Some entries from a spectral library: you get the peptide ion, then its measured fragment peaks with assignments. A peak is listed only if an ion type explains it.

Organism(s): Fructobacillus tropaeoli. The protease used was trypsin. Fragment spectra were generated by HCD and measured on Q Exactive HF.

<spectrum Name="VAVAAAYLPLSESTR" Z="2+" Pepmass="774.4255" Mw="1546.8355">
<mz_array>70.0658 72.0813 86.0969 136.0758 143.1175 171.1125 175.1185 214.1189 242.1495 270.1806 306.1422 313.1870 313.2231 341.2186 363.1982 377.1808 412.2557 483.2930 579.2731 789.4077</mz_array>
<intensity_array>82 999 147 68 308 980 113 129 581 522 82 751 95 262 83 79 254 165 79 438</intensity_array>
<ion>"immonium P" "immonium V" "immonium L/I" "immonium Y" "a2" "b2" "y1" "int. AAA" "int. AVA" "b3" "int. AAY" "int. AVAA" "a4" "b4" "y3" "int. AAAY" "b5" "b6" "y5" "y7"</ion>
</spectrum>
Confidence: 99%

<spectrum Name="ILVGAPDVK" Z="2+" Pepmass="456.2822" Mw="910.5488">
<mz_array>70.0659 72.0815 84.0813 86.0971 129.1026 147.1131 157.0973 185.1649 199.1807 213.0871 213.1589 227.1756 228.1348 246.1814 284.1241 312.1553 341.1465 458.2612 511.2872 529.2995 586.3199 685.3884 798.4677</mz_array>
<intensity_array>28 122 20 999 34 34 17 50 493 80 18 231 28 153 14 50 12 179 15 19 135 155 12</intensity_array>
<ion>"immonium P" "immonium V" "immonium K-17" "immonium L/I" "y1-18" "y1" "int. VG" "int. LV-28" "a2" "int. PD" "int. LV" "b2" "int. VGA" "y2" "int. APD" "int. PDV" "int. GAPD" "y4" "y5-18" "y5" "y6" "y7" "y8"</ion>
</spectrum>
Confidence: 99%